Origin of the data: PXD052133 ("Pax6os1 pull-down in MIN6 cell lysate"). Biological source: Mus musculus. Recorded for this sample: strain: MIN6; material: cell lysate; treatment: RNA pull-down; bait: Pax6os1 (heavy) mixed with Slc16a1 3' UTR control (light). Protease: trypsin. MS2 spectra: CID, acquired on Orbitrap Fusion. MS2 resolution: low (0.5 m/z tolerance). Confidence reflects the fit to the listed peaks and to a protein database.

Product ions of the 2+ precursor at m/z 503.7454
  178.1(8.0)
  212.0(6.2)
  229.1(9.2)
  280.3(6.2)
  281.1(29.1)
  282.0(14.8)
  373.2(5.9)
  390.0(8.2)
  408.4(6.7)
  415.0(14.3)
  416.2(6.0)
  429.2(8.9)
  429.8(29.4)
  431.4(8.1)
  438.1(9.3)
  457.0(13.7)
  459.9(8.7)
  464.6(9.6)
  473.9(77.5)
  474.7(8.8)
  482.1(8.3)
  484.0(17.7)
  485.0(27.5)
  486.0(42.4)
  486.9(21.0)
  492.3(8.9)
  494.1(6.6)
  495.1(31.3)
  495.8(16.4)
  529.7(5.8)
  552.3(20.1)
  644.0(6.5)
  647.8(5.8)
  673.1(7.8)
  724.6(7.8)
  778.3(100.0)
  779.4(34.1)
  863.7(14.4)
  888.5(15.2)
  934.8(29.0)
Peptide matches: no reliable match
Measured neutral mass: 1005.476 Da